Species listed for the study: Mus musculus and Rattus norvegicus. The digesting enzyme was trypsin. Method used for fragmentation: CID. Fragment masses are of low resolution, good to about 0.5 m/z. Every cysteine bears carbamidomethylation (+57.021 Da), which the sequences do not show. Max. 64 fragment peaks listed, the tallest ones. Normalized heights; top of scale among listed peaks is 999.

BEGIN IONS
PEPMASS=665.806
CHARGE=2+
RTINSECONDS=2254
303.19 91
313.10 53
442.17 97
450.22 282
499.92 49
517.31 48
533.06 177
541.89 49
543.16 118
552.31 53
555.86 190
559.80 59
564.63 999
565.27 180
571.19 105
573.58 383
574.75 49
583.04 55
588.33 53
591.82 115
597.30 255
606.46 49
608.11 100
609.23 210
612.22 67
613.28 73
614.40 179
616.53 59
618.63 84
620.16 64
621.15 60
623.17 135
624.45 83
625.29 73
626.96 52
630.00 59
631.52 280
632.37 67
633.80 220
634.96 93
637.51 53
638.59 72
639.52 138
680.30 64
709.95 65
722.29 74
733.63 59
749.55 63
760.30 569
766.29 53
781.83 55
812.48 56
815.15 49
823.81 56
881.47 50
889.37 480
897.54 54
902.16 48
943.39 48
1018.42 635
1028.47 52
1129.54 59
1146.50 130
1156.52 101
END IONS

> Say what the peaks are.
* 303.19 = y2 +QR
* 450.22 = y3 +F
* 597.30 = y4 +M(ox)
* 760.30 = y5 +Y
* 889.37 = y6 +E
* 1018.42 = y7 +E
* 1146.50 = y8 +Q
* 573.58 = y8(2+)
* 609.23 = y9(2+) +A
* 313.10 = b3 +IAQ
* 442.17 = b4 +E
* 571.19 = b5 +E
* 881.47 = b7 +YM(ox)
* 1028.47 = b8 +F
* 1156.52 = b9 +Q
* 1129.54 = y8-17

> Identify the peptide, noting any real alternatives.
IAQEEYM(ox)FQR
Estimated probability: 0.99

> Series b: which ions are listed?
b3, b4, b5, b7, b8 and b9.